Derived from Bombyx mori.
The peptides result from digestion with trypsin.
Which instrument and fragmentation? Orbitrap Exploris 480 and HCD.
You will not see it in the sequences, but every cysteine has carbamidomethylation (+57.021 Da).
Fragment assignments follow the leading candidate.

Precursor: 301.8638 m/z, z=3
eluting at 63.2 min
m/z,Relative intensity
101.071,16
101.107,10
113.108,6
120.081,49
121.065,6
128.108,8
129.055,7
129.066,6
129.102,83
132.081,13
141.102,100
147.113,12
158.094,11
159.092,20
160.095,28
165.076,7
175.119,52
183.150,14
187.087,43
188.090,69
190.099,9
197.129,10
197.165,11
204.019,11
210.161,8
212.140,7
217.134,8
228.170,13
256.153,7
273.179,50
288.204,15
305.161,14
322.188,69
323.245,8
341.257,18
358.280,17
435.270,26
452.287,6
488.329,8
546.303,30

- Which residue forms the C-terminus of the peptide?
  R, that is, arginine.

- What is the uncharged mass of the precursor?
  The value is 902.570 Da, the product of (m/z − 1.00728) and 3.

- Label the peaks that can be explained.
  [(322.188, "y2"), (175.119, "y1"), (120.081, "imm(F)"), (546.303, "y4-NH3"), (435.270, "y3"), (341.257, "b3"), (101.071, "imm(Q)"), (305.161, "y2-NH3"), (228.170, "b2"), (158.094, "y1-NH3"), (101.107, "a1"), (210.161, "b2-H2O"), (323.245, "b3-H2O"), (452.287, "b4-NH3")]

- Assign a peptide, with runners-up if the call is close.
  KVLQLFR 98%

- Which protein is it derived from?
  Large ribosomal subunit protein uL30 (RpL7, Q5UAT4), residues 128 to 134.

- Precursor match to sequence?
  Calc. m/z 301.8640, error -0.7 ppm.

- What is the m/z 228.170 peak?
  Peak m/z 228.170 -> b2: the first 2 residues (KV), charge 1+.